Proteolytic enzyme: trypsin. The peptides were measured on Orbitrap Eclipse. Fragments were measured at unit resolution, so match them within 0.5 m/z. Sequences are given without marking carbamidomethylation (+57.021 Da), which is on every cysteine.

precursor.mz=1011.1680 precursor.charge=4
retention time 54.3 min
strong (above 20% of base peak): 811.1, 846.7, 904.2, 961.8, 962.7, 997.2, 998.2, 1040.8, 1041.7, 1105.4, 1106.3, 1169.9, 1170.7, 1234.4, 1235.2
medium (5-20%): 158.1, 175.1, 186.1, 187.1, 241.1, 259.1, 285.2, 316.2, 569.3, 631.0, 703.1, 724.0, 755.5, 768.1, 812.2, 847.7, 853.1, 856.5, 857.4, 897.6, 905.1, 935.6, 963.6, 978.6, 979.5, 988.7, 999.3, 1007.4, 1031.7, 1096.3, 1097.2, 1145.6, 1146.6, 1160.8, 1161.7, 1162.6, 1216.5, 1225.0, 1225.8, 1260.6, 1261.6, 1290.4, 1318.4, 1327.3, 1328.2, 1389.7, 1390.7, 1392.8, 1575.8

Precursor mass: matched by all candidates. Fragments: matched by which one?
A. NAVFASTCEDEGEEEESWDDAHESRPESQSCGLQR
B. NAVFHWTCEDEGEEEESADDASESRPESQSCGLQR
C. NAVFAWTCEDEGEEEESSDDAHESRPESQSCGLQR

B fits best. How many b and y ions does each candidate match? 6 for A, 27 for B and 8 for C.

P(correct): 0.99
Annotated peaks: 175.1: y1; 186.1: b2; 569.3: b5; 631.0: b10²⁺; 703.1: y12²⁺; 724.0: b12²⁺; 755.5: b6; 811.1: y14²⁺; 846.7: y15²⁺; 853.1: b14²⁺; 856.5: b7; 857.4: b7 M+1; 904.2: y16²⁺; 935.6: y8; 961.8: y17²⁺; 997.2: y18²⁺; 1031.7: y19-H2O²⁺; 1040.8: y19²⁺; 1105.4: y20²⁺; 1145.6: b9; 1146.6: b9 M+1; 1160.8: y21-H2O²⁺; 1161.7: y10; 1162.6: y10 M+1; 1169.9: y21²⁺; 1225.0: y22-H2O²⁺; 1234.4: y22²⁺; 1260.6: b10; 1261.6: b10 M+1; 1327.3: y24²⁺; 1389.7: b11; 1390.7: b11 M+1; 1575.8: b13